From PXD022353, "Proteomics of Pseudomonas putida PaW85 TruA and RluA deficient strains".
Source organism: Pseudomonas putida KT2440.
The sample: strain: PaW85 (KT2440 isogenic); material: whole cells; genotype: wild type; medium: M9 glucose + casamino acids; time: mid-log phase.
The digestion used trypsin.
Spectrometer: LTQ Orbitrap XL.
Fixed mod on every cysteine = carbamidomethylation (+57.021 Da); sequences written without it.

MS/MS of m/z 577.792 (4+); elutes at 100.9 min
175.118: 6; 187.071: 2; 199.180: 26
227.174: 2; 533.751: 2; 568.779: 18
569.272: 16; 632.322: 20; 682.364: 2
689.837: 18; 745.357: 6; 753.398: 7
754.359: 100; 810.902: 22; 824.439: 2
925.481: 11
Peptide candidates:
1. ADVAVTNKADDSPVTAADLAAHR (probable)
PTMs: none | Theoretical neutral mass: 2307.1455 Da | Bonds covered: 6 of 22 | Protein match: 3'(2'),5'-bisphosphate nucleotidase CysQ (cysQ, Q88R73) | Location: 21-43 | Organism: Pseudomonas putida | Measured neutral mass: 2307.139 Da | Order taken from the database: A1-D2, V3-V14, D18-H22
Identified fragments: 175.118 y1, 682.364 y6, 753.398 y7, 824.439 y8, 925.481 y9, 187.071 b2, 810.902 y16-NH3^2